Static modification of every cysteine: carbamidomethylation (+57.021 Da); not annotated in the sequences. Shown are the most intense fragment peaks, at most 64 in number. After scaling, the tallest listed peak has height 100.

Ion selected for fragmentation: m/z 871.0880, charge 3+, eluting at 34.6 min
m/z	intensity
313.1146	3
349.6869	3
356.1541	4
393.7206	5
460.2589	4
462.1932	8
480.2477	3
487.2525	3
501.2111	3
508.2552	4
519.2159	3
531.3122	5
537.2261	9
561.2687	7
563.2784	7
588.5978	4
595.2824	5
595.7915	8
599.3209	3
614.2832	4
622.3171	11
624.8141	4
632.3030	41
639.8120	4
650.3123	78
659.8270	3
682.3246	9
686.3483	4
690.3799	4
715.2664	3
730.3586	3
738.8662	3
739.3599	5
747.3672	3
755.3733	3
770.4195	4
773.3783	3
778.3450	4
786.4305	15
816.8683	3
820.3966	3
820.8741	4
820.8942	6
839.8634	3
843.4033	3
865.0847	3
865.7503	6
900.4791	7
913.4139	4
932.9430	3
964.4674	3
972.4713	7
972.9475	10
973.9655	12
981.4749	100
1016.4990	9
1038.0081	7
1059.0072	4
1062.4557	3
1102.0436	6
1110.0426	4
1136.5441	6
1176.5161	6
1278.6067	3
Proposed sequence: AASYSGLPPQYLSSSSDNPASAEAIK 0.90
Modified residues: none
Chemical formula: C113H175N29O42
Theoretical neutral mass: 2610.2449 Da
Precursor error: -1.1 ppm
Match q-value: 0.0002
Protein match: Portal protein (11, Q9B0B0)
Residues: 326-351
Neutral mass: 2610.242 Da
Residues the ladder does not order: A1-Y4, S5-G6, P9-Q10, P19-S21, A22-K26
Fragment assignments:
313.1146	3	unassigned
349.6869	3	unassigned
356.1541	4	unassigned
393.7206	5	y_8 2+
460.2589	4	unassigned
462.1932	8	b_5-H2O
480.2477	3	unassigned
487.2525	3	unassigned
501.2111	3	unassigned
508.2552	4	y_10 2+
519.2159	3	b_6-H2O
531.3122	5	y_5
537.2261	9	b_6
561.2687	7	unassigned
563.2784	7	unassigned
588.5978	4	unassigned
595.2824	5	y_12 2+
595.7915	8	unassigned
599.3209	3	internal PPQYL
614.2832	4	unassigned
622.3171	11	a_7
624.8141	4	unassigned
632.3030	41	b_7-H2O
639.8120	4	unassigned
650.3123	78	b_7
659.8270	3	unassigned
682.3246	9	y_14 2+
686.3483	4	internal PPQYLS
690.3799	4	unassigned
715.2664	3	unassigned
730.3586	3	y_15-NH3 2+
738.8662	3	y_15 2+
739.3599	5	unassigned
747.3672	3	b_8
755.3733	3	unassigned
770.4195	4	unassigned
773.3783	3	unassigned
778.3450	4	unassigned
786.4305	15	y_8
816.8683	3	unassigned
820.3966	3	y_16 2+
820.8741	4	unassigned
820.8942	6	y_16 2+ isotope
839.8634	3	unassigned
843.4033	3	unassigned
865.0847	3	precursor-H2O 3+
865.7503	6	unassigned
900.4791	7	y_9
913.4139	4	unassigned
932.9430	3	y_18 2+
964.4674	3	unassigned
972.4713	7	b_10
972.9475	10	y_19-NH3 2+
973.9655	12	unassigned
981.4749	100	y_19 2+
1016.4990	9	unassigned
1038.0081	7	y_20 2+
1059.0072	4	unassigned
1062.4557	3	unassigned
1102.0436	6	unassigned
1110.0426	4	y_22 2+
1136.5441	6	unassigned
1176.5161	6	unassigned
1278.6067	3	unassigned

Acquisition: The biological source of the sample is Mycobacterium phage Bxb1. Highly purified mycobacteriophage Bxb1 particles were digested to identify the proteins associated with the phage particle. A single run of purified phage particles was analysed. Pelleted phage particles lysed in 5% SDS/TEAB, S-trap trypsin digestion, desalting; nanoElute 2 with Aurora C18 column, 60 min gradient, timsTOF Pro 2 DDA-PASEF. Experimental condition: material: purified phage particles; extract: SDS lysate, S-trap tryptic digest. The proteins underwent trypsin digestion. The instrument in this experiment was timsTOF Pro 2.